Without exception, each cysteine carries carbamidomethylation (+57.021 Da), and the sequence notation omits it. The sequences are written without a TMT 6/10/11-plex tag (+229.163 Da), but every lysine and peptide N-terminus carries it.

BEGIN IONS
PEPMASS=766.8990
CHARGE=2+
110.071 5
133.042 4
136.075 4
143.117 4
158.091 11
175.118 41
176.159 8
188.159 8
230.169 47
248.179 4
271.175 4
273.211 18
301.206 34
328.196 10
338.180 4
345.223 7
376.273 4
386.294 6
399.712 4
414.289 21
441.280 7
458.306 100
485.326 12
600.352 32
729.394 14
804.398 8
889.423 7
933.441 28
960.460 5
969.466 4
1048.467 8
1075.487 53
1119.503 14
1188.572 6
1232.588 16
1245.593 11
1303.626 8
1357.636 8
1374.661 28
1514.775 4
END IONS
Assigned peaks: 175.118 (y1+) | 345.223 (y3+) | 458.306 (y4+) | 804.398 (y7+) | 933.441 (y8+) | 1048.467 (y9+) | 1119.503 (y10+) | 1232.588 (y11+) | 301.206 (b1+) | 414.289 (b2+) | 485.326 (b3+) | 600.352 (b4+) | 729.394 (b5+) | 889.423 (b6+) | 960.460 (b7+) | 1075.487 (b8+) | 1188.572 (b9+) | 1245.593 (b10+) | 158.091 (y1-NH3+) | 271.175 (y2-NH3+) | 328.196 (y3-NH3+) | 441.280 (y4-NH3+) | 273.211 (a1+) | 386.294 (a2+) | 133.042 (Imm-C(cam)) | 230.169 (cleaved tag)
Matches:
* ALADECADIGIR (confidence 99%)
Modifications: only the fixed ones; Elemental formula: C61[13C]4H110N17[15N]O22S; Calculated monoisotopic mass: 1531.7867 Da; Precursor error: -2.1 ppm; Explained intensity: 84%; Cleavages seen: 11 of 11; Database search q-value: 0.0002; Protein's organism: Nematostella vectensis; Observed mass: 1531.783 Da

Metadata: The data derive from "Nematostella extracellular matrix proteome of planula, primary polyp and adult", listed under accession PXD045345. The sample under study is from Nematostella vectensis. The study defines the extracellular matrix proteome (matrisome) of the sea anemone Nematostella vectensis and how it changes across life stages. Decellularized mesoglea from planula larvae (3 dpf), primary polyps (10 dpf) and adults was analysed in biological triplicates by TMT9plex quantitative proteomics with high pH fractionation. Recorded for this sample: material: decellularized mesoglea (extracellular matrix). Proteolytic enzyme: trypsin. Instrument = Q Exactive.